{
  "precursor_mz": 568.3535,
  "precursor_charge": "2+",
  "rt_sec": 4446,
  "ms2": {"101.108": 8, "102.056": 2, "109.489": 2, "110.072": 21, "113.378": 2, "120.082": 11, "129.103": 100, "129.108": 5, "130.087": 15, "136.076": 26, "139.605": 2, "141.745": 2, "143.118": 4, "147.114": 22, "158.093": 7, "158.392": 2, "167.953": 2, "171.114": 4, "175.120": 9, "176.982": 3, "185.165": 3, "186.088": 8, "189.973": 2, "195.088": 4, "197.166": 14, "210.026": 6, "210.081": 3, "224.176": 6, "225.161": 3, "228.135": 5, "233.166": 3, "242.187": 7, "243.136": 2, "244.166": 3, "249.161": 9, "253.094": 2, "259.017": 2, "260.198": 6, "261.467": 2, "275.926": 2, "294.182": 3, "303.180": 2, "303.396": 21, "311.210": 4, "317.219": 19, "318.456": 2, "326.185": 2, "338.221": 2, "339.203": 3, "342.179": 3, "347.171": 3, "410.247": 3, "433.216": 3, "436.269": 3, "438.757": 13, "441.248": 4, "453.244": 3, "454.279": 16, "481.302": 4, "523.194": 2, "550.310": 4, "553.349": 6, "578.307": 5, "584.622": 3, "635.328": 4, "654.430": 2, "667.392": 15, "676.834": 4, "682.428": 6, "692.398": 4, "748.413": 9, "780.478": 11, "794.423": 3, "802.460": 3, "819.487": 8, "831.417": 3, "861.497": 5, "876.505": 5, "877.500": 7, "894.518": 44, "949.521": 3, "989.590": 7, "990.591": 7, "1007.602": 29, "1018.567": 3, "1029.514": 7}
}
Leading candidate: KLNLNVHGLK [99%]
Mods: none; Formula: C51H90N16O13; Precursor mass error: +4.5 ppm; Share of listed intensity explained: 63%; Bonds covered: 9 of 9; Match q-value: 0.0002; From protein: Dehydrogenase/reductase 4 (Dhrs4, Q9VRJ4); Position in protein: 117-126; Precursor neutral mass: 1134.692 Da; Residues the ladder does not order: none
Annotation: 129.103 = y1-H2O, 894.518 = y8, 1007.602 = y9, 147.114 = y1, 110.072 = H immonium, 317.219 = y3, 454.279 = y4, 130.087 = y1-NH3, 667.392 = y6, 438.757 = b8++, 780.478 = y7, 101.108 = a1, 819.487 = b7, 242.187 = b2, 990.591 = b9 isotope, 877.500 = y8-NH3, 989.590 = b9, 682.428 = b6, 224.176 = b2-H2O, 553.349 = y5, 260.198 = y2, 228.135 = int. LN, 876.505 = b8, 171.114 = int. GL, 143.118 = int. GL-CO, 195.088 = int. HG, 441.248 = int. NLNV, 225.161 = b2-NH3, 436.269 = y4-H2O, 339.203 = b3-NH3, 342.179 = int. NLN, 802.460 = b7-NH3, 410.247 = b7++, 338.221 = b3-H2O, 654.430 = a6

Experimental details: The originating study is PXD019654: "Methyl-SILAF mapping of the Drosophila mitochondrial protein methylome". The analysed material came from Drosophila melanogaster. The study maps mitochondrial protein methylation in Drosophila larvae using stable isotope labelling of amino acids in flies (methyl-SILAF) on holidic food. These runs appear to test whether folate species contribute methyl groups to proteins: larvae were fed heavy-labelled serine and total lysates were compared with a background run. The digestion used trypsin. Note that fragmentation was by HCD.